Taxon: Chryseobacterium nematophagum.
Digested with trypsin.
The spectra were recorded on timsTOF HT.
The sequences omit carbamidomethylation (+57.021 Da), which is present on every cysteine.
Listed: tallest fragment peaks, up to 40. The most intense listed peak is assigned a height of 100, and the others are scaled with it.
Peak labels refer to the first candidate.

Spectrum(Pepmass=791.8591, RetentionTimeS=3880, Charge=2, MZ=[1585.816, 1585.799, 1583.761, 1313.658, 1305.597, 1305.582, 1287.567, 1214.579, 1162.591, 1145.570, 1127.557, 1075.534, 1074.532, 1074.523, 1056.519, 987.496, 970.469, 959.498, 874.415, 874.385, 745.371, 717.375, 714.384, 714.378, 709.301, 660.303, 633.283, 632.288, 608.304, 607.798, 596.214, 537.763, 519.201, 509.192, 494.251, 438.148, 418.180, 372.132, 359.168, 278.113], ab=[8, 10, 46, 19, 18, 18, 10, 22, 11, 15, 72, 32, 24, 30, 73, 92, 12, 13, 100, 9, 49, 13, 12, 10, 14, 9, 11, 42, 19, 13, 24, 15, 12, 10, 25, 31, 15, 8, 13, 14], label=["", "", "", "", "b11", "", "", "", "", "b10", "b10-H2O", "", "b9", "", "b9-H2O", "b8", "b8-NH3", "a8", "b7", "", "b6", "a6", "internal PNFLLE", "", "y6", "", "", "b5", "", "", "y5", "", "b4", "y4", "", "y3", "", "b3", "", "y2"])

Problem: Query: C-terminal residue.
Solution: C, that is, cysteine.

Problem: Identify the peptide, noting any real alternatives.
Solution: CPNFLLEISACVC, probability 0.98